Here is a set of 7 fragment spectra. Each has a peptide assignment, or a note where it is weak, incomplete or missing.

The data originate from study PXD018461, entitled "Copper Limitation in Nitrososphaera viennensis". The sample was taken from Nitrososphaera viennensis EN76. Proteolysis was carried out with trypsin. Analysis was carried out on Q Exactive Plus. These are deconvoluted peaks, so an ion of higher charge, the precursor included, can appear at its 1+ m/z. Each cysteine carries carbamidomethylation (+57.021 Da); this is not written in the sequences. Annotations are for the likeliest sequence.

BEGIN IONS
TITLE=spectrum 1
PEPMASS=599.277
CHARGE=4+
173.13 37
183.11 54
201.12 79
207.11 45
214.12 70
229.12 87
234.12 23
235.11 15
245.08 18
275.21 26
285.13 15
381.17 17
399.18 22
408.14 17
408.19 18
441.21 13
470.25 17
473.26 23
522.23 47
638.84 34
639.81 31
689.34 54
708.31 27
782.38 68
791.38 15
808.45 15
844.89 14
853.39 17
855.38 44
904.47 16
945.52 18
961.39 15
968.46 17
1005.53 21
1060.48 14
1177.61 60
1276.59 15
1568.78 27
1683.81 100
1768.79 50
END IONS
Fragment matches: 408.19 [y3 +NM(+15.99)K], 522.23 [y4 +N], 708.31 [y5 +W], 855.38 [y6 +F], 968.46 [y7 +L], 1768.79 [y15], 791.38 [y6-CH4SO], 904.47 [y7-CH4SO]
Candidates, best first: {"GAVNFHGGGYNNHTLFWNNM(+15.99)K": 0.90}
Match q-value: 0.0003
Species: Nitrososphaera viennensis

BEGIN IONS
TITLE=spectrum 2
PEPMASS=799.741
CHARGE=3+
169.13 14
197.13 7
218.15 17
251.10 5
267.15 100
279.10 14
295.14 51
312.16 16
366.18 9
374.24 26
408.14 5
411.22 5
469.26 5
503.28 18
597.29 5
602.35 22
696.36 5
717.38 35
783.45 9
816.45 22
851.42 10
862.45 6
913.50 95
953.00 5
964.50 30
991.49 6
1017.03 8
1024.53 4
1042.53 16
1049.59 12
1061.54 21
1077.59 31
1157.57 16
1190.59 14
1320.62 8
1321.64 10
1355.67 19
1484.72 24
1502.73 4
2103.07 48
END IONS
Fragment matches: 218.15 [y2 +AK], 374.24 [y4 +GV], 503.28 [y5 +E], 602.35 [y6 +V], 717.38 [y7 +D], 816.45 [y8 +V], 913.50 [y9 +P], 1042.53 [y10 +E], 1157.57 [y11 +D], 1320.62 [y12 +Y], 2103.07 [y19], 295.14 [b2 +FF], 366.18 [b3 +A], 851.42 [b7], 964.50 [b8 +L], 1077.59 [b9 +I], 1355.67 [b11 +YD], 1484.72 [b12 +E], 1024.53 [y10-H2O], 267.15 [a2], 1049.59 [a9], 169.13 [internal-PV-CO], 197.13 [internal-PV], 251.10 [internal-YD-CO], 279.10 [internal-YD], 312.16 [internal-PVD], 408.14 [internal-YDE], 411.22 [internal-PVDV], 597.29 [internal-PVDVEG]
Candidates, best first: {"FFAQSNRLIYDEPVDVEGVAK": 0.99}
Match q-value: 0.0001
Species: Nitrososphaera viennensis

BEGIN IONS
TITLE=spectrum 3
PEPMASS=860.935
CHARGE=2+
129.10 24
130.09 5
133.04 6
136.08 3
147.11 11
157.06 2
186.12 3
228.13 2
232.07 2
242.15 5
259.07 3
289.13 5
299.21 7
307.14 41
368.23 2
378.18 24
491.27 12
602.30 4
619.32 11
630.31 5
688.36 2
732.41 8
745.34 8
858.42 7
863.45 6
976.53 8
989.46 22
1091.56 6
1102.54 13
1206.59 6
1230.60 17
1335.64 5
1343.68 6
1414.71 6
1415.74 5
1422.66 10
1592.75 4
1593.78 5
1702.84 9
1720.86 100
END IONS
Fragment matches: 147.11 [y1 +K], 307.14 [y2 +C], 378.18 [y3 +A], 491.27 [y4 +L], 619.32 [y5 +Q], 732.41 [y6 +I], 863.45 [y7 +M], 976.53 [y8 +L], 1091.56 [y9 +D], 1206.59 [y10 +D], 1335.64 [y11 +E], 1422.66 [y12 +S], 1592.75 [y14 +GL], 186.12 [b2 +KG], 299.21 [b3 +L], 630.31 [b6 +SED], 745.34 [b7 +D], 858.42 [b8 +L], 989.46 [b9 +M], 1102.54 [b10 +I], 1230.60 [b11 +Q], 1343.68 [b12 +L], 1414.71 [b13 +A], 129.10 [y1-H2O], 130.09 [y1-NH3], 289.13 [y2-H2O], 602.30 [y5-NH3], 368.23 [b4-H2O], 1720.86 [prec], 232.07 [internal-AC], 242.15 [internal-IQ], 133.04 [C(cam) immonium]
Candidates, best first: {"KGLSEDDLMIQLACK": 0.99}
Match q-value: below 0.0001
Species: Nitrososphaera viennensis

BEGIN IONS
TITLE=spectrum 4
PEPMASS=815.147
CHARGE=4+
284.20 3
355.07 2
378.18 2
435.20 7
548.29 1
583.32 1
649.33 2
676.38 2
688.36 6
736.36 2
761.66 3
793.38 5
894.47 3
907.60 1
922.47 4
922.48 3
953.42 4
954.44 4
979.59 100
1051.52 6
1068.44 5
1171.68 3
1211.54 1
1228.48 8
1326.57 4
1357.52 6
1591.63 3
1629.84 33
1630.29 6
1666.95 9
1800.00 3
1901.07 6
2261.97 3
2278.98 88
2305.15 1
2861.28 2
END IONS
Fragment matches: 378.18 [y3 +CAK], 435.20 [y4 +G], 548.29 [y5 +L], 649.33 [y6 +T], 736.36 [y7 +S], 793.38 [y8 +G], 953.42 [y9 +C], 1068.44 [y10 +D], 1228.48 [y11 +C], 1357.52 [y12 +E], 1591.63 [y14 +PH], 2278.98 [y20], 2861.28 [y25], 954.44 [y25^3], 284.20 [b3 +LGL], 979.59 [b9], 1666.95 [b15], 1901.07 [b17 +PH], 2305.15 [b20 +ECD], 2261.97 [y20-NH3], 583.32 [internal-PLRTD], 688.36 [internal-PGRFVM]
Candidates, best first: {"LGLIPLRTDPGRFVMPHECDCGSTLGCAK": 0.99}
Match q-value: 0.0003
Species: Nitrososphaera viennensis

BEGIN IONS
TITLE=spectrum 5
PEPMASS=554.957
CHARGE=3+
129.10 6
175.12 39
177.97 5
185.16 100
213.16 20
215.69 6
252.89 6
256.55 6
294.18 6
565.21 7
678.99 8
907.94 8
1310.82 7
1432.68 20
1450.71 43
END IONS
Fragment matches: 175.12 [y1 +R], 1450.71 [y12], 213.16 [b2 +LV], 1432.68 [y12-H2O], 185.16 [a2]
Candidates, best first: {"LVEIDEGARDFSRR": 0.60, "another sequence or form": 0.40}

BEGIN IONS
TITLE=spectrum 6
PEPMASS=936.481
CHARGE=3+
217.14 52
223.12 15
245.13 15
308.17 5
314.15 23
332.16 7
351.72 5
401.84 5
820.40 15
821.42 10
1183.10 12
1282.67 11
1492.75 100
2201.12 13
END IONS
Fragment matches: 820.40 [y8], 1492.75 [y14], 245.13 [b2 +LM], 332.16 [b3 +S], 314.15 [b3-H2O], 217.14 [a2], 308.17 [internal-GLH]
Candidates, best first: {"LMSLYESAIGLHPIIFAMGEAGVMTR": 0.60, "another sequence or form": 0.40}

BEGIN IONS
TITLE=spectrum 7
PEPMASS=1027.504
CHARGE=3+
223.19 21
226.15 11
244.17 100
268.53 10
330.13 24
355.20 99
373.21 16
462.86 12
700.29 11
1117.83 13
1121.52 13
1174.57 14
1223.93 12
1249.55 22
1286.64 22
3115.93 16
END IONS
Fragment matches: 244.17 [y2 +PK], 373.21 [y3 +E], 1249.55 [y11], 330.13 [b3 +VDD], 1286.64 [b11], 226.15 [y2-H2O], 355.20 [y3-H2O]
Candidates, best first: {"VDDIKPENFDLIFTALESDDAM(+15.99)VIEPK": 0.60, "another sequence or form": 0.40}